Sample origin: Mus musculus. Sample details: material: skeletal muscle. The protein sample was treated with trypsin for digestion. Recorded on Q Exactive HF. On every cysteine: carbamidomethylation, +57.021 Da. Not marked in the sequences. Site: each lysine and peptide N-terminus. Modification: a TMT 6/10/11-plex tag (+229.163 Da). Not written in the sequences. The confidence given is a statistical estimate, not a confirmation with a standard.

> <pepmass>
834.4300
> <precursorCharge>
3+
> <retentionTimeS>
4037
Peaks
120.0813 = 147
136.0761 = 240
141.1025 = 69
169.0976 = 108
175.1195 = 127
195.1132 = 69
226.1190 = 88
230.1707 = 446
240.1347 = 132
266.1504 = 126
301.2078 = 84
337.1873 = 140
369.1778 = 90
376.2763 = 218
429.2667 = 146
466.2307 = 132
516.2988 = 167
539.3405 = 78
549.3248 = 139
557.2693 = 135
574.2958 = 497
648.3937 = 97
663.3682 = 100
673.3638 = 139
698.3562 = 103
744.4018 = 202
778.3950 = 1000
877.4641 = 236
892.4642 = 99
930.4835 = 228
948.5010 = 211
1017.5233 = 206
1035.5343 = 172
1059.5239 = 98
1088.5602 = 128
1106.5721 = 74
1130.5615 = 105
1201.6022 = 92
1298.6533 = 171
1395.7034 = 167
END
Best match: AQSFDVASAPPAAEWAVPQSSR 99%
Chemical formula: C108[13C]4H170N29[15N]O35; Mass error: +5.3 ppm; Intensity explained: 88%; Cleavages seen: 18 of 21; Organism: Mus musculus; Observed mass: 2500.268 Da; Residues the ladder does not order: P18-S21
Fragment assignments:
mz,ion
120.0813,imm(F)
141.1025,int(AP-28)
169.0976,int(AP)
175.1195,y1
195.1132,int(PP)
226.1190,int(PQ)
230.1707,tag ion
240.1347,int(PAA)
266.1504,int(APP)
301.2078,b1
337.1873,y6^2+
369.1778,int(PAAE)
429.2667,b2
466.2307,int(PPAAE)
516.2988,b3
557.2693,y5-17
574.2958,y5
663.3682,b4
673.3638,y6
698.3562,y13^2+
744.4018,y7
778.3950,b5
877.4641,b6
930.4835,y8
948.5010,b7
1017.5233,b8-18
1035.5343,b8
1059.5239,y9
1088.5602,b9-18
1106.5721,b9
1130.5615,y10
1201.6022,y11
1298.6533,y12
1395.7034,y13